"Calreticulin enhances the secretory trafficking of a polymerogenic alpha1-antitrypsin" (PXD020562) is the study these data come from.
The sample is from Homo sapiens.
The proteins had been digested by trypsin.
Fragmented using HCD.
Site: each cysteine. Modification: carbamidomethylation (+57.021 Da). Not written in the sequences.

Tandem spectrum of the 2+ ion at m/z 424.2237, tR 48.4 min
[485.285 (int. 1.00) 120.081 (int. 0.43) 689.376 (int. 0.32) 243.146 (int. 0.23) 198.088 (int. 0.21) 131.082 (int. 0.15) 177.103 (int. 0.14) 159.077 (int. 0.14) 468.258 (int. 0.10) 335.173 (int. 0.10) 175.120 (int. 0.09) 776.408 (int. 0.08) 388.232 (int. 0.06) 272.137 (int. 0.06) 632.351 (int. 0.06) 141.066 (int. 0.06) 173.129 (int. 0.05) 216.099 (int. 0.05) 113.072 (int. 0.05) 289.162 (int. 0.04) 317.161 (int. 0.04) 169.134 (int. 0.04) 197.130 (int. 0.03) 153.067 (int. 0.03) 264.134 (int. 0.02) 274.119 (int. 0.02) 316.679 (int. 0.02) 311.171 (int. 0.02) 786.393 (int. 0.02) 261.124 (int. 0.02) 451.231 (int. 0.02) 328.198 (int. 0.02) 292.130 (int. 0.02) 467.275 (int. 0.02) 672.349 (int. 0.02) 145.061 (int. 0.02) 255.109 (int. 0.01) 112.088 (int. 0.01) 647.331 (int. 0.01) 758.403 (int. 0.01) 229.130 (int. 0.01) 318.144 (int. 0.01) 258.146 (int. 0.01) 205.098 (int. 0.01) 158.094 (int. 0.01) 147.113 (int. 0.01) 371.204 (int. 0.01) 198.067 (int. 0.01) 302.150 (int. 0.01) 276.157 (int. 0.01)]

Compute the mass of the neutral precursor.
846.433 Da [(m/z − 1.00728) × 2].

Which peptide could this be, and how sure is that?
ASWRAEK
Confidence: very likely
Alternatives: nothing close

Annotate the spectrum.
147.113 y1 | 276.157 y2 | 689.376 y5 | 776.408 y6 | 159.077 b2 | 258.146 y2-H2O | 485.285 y4-H2O | 243.146 y4-H2O(2+) | 672.349 y5-NH3 | 758.403 y6-H2O | 141.066 b2-H2O | 131.082 a2 | 317.161 a3 | 274.119 internal SW | 112.088 R-NH3 immonium

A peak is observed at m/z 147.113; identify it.
The peak at m/z 147.113 comes from y1, that is, the last residue (K), charge 1+.

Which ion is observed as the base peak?
At m/z 485.285: y4-H2O, corresponding to the last 4 residues (RAEK), charge 1+ after loss of water.

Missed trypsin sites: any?
1 left uncut: after R4.